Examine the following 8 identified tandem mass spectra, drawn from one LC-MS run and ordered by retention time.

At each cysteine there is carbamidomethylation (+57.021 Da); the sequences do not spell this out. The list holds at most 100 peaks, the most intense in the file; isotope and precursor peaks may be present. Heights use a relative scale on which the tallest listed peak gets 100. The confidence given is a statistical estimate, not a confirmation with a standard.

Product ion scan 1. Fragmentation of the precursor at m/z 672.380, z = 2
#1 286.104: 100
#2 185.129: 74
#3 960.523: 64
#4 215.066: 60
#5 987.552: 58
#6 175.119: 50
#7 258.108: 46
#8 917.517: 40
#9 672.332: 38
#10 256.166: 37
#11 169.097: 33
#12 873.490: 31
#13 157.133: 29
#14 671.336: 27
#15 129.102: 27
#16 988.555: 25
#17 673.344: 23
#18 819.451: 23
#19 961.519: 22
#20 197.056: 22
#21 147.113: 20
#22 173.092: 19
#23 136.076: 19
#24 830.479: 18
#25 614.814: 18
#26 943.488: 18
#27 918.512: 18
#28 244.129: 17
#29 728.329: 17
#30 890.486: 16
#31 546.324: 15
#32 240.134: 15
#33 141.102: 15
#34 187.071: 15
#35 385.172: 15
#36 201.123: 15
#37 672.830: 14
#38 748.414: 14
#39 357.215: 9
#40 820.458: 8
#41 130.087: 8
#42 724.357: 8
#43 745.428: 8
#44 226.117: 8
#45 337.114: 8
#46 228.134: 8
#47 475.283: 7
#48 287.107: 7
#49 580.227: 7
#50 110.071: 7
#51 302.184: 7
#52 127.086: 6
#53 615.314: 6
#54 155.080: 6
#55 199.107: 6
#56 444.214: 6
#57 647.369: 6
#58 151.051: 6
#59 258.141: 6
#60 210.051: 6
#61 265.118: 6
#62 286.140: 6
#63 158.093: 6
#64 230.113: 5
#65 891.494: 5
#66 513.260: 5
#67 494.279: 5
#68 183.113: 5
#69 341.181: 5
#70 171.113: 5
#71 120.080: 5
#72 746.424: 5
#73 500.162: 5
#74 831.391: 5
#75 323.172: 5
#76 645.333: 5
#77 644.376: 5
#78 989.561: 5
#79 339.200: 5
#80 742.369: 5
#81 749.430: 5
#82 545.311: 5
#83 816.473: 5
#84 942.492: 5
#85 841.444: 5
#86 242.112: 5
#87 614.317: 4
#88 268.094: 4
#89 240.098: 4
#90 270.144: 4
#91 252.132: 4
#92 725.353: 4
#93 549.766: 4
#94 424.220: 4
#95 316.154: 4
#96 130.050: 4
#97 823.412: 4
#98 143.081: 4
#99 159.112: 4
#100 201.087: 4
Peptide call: IAATPAATTATQVK
Est. probability: 99%
Modified residues: none | Formula: C58H102N16O20 | Calculated monoisotopic mass: 1342.7456 Da
Matched peaks:
mz,ion
185.129,b2
987.552,y10
256.166,b3
157.133,a2
129.102,y1-H2O
988.555,y10 iso1
819.451,y8
147.113,y1
244.129,internal AAT
890.486,y9
546.324,y5
240.134,internal PAA
748.414,y7
357.215,b4
820.458,y8 iso1
130.087,y1-NH3
226.117,internal AAT-H2O
475.283,y4
647.369,y6
891.494,y9 iso1
494.279,y10^2
341.181,internal AATP
989.561,y10 iso2
339.200,b4-H2O
270.144,internal ATP
252.132,internal ATP-H2O

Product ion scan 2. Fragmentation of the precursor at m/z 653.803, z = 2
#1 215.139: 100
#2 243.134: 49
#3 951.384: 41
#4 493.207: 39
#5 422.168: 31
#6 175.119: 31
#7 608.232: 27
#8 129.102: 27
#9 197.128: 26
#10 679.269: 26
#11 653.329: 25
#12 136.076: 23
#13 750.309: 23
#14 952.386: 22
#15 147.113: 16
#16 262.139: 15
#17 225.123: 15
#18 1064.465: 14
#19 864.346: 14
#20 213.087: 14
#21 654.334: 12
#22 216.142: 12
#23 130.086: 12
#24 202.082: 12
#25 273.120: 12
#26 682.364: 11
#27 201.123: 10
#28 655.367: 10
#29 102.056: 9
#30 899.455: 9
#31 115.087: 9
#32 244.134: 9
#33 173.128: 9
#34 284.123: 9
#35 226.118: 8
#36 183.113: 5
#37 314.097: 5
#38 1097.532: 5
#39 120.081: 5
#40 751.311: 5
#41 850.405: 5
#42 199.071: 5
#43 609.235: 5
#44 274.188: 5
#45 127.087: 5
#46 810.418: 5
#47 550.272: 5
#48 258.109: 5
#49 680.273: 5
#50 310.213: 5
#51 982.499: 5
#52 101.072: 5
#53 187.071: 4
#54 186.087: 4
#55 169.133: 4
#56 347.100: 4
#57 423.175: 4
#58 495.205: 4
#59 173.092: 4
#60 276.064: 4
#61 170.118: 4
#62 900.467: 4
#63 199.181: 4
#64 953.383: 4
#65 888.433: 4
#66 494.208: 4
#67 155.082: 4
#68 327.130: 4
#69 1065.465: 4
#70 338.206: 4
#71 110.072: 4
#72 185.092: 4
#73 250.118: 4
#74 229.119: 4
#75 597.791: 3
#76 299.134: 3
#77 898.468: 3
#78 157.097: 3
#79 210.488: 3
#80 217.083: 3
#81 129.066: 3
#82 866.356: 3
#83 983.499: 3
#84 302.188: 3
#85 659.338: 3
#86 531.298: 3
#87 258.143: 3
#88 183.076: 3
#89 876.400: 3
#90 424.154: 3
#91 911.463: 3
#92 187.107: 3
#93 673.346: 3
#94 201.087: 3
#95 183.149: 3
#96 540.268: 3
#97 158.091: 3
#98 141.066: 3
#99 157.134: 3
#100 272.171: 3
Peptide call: ELISNAADACDK
Est. probability: 99%
Modified residues: only the fixed ones | Formula: C52H87N15O22S | Calculated monoisotopic mass: 1305.5871 Da
Matched peaks:
mz,ion
215.139,a2
243.134,b2
951.384,y9
493.207,y4
422.168,y3
608.232,y5
129.102,y1-H2O
679.269,y6
750.309,y7
952.386,y9 iso1
147.113,y1
262.139,y2
225.123,b2-H2O
1064.465,y10
864.346,y8
216.142,a2 iso1
130.086,y1-NH3
202.082,internal SN
273.120,internal SNA
201.123,internal IS
102.056,a1
173.128,internal IS-CO
183.113,internal IS-H2O
751.311,y7 iso1
609.235,y5 iso1
258.109,internal AAD
680.273,y6 iso1
187.071,internal AD
186.087,internal NA
347.100,internal DAC
423.175,y3 iso1
276.064,internal CD
953.383,y9 iso2
494.208,y4 iso1
1065.465,y10 iso1
338.206,b3-H2O
540.268,b5-NH3
158.091,internal NA-CO

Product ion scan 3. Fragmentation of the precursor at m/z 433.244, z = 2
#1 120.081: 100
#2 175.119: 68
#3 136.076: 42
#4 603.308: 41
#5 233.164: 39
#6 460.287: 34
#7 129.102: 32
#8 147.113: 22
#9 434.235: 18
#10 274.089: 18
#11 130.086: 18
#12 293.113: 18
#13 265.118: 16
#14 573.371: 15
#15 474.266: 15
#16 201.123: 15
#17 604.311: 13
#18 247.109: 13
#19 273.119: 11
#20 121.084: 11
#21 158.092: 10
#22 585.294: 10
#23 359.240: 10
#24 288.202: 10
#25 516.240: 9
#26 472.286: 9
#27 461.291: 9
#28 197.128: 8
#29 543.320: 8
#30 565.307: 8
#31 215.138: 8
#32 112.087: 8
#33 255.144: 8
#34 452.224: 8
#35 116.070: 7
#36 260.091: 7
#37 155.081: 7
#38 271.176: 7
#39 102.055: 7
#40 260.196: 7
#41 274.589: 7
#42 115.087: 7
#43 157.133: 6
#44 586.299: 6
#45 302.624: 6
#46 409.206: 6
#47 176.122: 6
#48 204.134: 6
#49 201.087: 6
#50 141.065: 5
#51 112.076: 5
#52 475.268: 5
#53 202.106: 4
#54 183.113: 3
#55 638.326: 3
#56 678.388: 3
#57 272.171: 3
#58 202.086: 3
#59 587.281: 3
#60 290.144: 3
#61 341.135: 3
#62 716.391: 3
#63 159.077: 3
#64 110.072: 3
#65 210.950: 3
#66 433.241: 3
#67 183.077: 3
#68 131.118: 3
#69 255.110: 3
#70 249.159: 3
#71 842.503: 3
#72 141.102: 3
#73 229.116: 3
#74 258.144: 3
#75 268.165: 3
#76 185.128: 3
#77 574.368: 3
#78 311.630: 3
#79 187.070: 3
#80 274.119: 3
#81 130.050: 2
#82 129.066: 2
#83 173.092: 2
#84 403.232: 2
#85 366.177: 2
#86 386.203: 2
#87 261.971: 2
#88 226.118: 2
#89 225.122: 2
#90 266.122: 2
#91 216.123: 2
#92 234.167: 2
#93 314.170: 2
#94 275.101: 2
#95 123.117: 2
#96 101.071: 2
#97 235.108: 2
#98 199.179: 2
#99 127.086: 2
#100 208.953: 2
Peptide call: EYITAIR
Est. probability: 98%
Modified residues: none | Formula: C39H64N10O12 | Calculated monoisotopic mass: 864.4705 Da
Matched peaks:
mz,ion
175.119,y1
136.076,Y immonium
460.287,y4
293.113,b2
265.118,a2
573.371,y5
158.092,y1-NH3
359.240,y3
288.202,y2
461.291,y4 iso1
112.087,R-NH3 immonium
271.176,y2-NH3
102.055,a1
176.122,y1 iso1
433.241,p^2
266.122,a2 iso1
275.101,b2-H2O

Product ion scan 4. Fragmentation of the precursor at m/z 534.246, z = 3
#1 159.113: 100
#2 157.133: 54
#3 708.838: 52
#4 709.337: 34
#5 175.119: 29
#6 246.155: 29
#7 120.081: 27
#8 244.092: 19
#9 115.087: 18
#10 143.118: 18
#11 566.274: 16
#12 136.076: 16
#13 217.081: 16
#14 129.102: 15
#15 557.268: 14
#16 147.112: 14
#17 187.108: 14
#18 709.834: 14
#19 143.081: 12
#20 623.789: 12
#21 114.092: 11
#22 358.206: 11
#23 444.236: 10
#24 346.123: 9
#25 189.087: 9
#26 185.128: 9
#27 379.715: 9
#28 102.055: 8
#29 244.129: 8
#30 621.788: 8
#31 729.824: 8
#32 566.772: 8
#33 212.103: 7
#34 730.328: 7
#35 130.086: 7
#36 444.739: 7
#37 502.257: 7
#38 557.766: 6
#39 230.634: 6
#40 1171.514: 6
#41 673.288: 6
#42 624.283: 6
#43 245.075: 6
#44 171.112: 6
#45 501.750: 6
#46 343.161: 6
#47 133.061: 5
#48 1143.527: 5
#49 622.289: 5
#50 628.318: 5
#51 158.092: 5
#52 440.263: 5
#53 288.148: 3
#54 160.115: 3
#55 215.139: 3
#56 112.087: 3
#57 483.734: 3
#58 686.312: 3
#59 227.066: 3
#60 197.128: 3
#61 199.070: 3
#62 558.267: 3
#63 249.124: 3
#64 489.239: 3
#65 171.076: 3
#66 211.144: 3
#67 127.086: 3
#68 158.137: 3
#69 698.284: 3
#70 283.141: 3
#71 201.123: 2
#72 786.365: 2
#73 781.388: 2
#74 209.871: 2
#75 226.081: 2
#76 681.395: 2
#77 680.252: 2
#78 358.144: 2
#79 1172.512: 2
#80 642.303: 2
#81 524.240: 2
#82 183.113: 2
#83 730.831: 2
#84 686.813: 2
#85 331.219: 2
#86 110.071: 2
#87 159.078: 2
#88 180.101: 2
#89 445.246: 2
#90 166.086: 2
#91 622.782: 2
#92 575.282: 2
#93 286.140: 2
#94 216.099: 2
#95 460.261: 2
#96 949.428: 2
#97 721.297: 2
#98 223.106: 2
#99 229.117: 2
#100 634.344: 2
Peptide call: AASEEFYIDDERR
Est. probability: 99%
Modified residues: none | Formula: C68H101N19O26 | Calculated monoisotopic mass: 1599.7165 Da
Matched peaks:
mz,ion
175.119,y1
120.081,F immonium
115.087,a2
136.076,Y immonium
557.268,y8^2
143.081,b2
346.123,internal SEE
102.055,E immonium
621.788,y9^2
729.824,y11^2
212.103,b3-H2O
730.328,y11^2 iso1
557.766,y8^2 iso1
230.634,y3^2
673.288,y5-NH3
622.289,y9^2 iso1
158.092,y1-NH3
288.148,y4^2
112.087,R-NH3 immonium
483.734,y7^2
686.312,y10^2
558.267,y8^2 iso2
786.365,y6-NH3
730.831,y11^2 iso2
686.813,y10^2 iso1
331.219,y2
575.282,y4
460.261,y3
949.428,y7-NH3

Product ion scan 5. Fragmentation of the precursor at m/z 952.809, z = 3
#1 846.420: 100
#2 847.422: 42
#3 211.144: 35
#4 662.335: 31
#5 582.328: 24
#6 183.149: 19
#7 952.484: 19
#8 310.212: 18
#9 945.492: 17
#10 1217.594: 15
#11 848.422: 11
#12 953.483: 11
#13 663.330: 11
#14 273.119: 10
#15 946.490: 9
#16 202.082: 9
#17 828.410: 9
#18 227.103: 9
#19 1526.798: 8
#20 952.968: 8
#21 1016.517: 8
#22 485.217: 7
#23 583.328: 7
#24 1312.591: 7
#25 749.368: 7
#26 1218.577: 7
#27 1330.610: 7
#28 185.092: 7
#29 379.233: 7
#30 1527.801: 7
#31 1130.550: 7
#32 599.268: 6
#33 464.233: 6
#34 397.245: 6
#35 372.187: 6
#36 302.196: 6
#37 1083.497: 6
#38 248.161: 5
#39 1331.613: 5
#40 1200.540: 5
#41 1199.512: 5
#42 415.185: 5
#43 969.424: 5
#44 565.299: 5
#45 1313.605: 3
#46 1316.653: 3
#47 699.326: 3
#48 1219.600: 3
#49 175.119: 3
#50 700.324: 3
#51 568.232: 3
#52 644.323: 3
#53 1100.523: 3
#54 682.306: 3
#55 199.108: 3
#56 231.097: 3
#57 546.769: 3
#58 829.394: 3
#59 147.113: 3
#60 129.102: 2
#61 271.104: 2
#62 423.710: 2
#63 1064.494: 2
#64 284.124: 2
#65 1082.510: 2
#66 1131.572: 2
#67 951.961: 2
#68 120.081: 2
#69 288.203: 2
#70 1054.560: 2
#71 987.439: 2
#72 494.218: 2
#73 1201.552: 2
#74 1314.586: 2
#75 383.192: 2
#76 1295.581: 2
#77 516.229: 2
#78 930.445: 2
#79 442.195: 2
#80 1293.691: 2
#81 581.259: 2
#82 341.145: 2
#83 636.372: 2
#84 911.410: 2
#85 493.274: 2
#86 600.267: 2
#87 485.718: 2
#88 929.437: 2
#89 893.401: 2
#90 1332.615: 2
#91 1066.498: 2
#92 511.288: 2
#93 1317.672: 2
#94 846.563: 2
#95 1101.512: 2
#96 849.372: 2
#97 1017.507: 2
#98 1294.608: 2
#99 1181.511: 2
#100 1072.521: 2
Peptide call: ETPEGGTGSLSNSIPLVSNAVPSPTSETK
Est. probability: 99%
Modified residues: none | Formula: C120H198N32O48 | Calculated monoisotopic mass: 2855.4036 Da
Matched peaks:
mz,ion
846.420,y8
847.422,y8 iso1
211.144,internal IP
662.335,y6
582.328,internal PLVSNA
183.149,internal IP-CO
310.212,internal PLV
945.492,y9
1217.594,y12
848.422,y8 iso2
273.119,internal SNA
946.490,y9 iso1
202.082,internal SN
828.410,y8-H2O
227.103,internal PE
1526.798,y15
1016.517,y10
583.328,internal PLVSNA iso1
1312.591,b14-H2O
749.368,y7
1330.610,b14
185.092,internal PS
1527.801,y15 iso1
1130.550,y11
599.268,internal PSPTSE
464.233,y4
397.245,internal PLVS
372.187,internal VSNA
248.161,y2
1331.613,b14 iso1
1199.512,b13-H2O
415.185,internal PTSE
1313.605,b14-H2O iso1
1316.653,y13
644.323,y6-H2O
199.108,internal TP
231.097,b2
829.394,y8-NH3
147.113,y1
129.102,y1-H2O
423.710,y8^2
284.124,internal PEG
383.192,internal PSPT
516.229,internal PTSET
930.445,b10 iso1
442.195,internal PEGGT
341.145,internal PEGG
911.410,b10-H2O
600.267,internal PSPTSE iso1
929.437,b10
1332.615,b14 iso2
511.288,internal PLVSN

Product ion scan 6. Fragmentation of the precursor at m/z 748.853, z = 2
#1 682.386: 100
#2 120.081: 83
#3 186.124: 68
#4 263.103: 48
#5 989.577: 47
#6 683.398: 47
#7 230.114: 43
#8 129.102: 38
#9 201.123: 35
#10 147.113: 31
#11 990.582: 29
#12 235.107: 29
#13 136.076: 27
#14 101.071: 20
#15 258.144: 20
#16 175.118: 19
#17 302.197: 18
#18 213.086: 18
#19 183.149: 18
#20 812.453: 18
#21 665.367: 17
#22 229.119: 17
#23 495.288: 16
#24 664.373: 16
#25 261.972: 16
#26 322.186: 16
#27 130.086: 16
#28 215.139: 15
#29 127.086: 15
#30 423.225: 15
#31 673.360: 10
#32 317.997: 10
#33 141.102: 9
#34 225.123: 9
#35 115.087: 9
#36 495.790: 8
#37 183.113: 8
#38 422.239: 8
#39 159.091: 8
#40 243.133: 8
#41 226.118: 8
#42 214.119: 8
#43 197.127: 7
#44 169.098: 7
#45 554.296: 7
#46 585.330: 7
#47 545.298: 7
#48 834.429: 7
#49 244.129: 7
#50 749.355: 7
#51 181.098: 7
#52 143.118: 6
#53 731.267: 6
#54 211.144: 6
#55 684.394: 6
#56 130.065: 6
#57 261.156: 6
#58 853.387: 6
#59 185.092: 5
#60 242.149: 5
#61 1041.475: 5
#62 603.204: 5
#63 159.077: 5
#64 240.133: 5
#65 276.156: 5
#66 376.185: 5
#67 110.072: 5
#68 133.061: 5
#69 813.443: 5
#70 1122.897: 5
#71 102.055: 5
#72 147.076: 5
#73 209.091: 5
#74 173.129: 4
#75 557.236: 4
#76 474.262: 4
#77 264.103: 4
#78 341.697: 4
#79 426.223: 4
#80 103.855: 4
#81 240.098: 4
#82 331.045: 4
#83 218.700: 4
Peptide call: NVQNDFDQLFEK
Est. probability: 98%
Modified residues: none | Formula: C66H97N17O23 | Calculated monoisotopic mass: 1495.6943 Da
Matched peaks:
mz,ion
120.081,F immonium
186.124,a2
129.102,y1-H2O
147.113,y1
101.071,Q immonium
258.144,y2-H2O
664.373,y5
130.086,y1-NH3
423.225,y3
214.119,b2
1041.475,y8
276.156,y2
102.055,E immonium

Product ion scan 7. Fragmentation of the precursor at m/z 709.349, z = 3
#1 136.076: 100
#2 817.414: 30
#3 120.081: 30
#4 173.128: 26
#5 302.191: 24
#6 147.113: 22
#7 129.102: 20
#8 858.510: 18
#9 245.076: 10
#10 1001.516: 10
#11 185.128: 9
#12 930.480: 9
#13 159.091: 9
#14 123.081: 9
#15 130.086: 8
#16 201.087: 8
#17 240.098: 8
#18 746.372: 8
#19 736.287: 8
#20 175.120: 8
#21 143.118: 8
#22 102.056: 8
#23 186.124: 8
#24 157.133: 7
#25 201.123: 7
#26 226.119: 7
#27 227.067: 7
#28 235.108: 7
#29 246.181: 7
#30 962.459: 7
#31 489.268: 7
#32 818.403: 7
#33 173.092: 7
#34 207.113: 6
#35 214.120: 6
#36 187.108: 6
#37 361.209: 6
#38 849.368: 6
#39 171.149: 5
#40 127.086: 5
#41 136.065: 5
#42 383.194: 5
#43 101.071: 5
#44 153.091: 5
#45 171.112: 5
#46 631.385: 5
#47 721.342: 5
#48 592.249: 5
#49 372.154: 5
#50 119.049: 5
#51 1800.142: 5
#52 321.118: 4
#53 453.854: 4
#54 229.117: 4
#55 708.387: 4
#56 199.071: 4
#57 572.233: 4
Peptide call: VADSTM[Oxidation]DLLYALAEQQDVK
Est. probability: 99%
Modified residues: oxidation on M6 | Formula: C91H148N22O34S | Calculated monoisotopic mass: 2125.0249 Da
Matched peaks:
mz,ion
136.076,Y immonium
817.414,y7
147.113,y1
129.102,y1-H2O
1001.516,y9
185.128,internal AL
930.480,y8
130.086,y1-NH3
201.087,internal AE
746.372,y6
736.287,b7
143.118,a2
102.056,E immonium
157.133,internal AL-CO
201.123,internal DL-CO
235.108,internal YA
246.181,y2
962.459,b9
489.268,y4
818.403,y14-NH3^2
173.092,internal AE-CO
207.113,internal YA-CO
361.209,y3
849.368,b8
101.071,Q immonium
171.112,b2
372.154,internal QQD
229.117,internal DL

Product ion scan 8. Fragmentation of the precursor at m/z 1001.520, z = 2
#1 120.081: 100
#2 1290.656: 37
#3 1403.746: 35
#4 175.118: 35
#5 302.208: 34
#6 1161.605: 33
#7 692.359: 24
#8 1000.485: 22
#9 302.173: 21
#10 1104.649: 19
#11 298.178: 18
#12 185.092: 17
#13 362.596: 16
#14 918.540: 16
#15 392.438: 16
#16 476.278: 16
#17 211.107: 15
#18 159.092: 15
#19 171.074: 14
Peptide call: ETAPSLLENELLSETSLR
Est. probability: 90%
Modified residues: none | Formula: C85H144N22O33 | Calculated monoisotopic mass: 2001.0266 Da
Matched peaks:
mz,ion
1290.656,y11
1403.746,y12
175.118,y1
1161.605,y10
692.359,y6
302.173,internal TSL
298.178,internal PSL
185.092,internal PS
918.540,y8
476.278,y4

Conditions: The sample derives from Phaeodactylum tricornutum. Sample details: strain: Pt1 CCMP2561; material: cells; time: 7 days. The digesting enzyme was trypsin. Instrument: Q Exactive HF; fragmentation: HCD.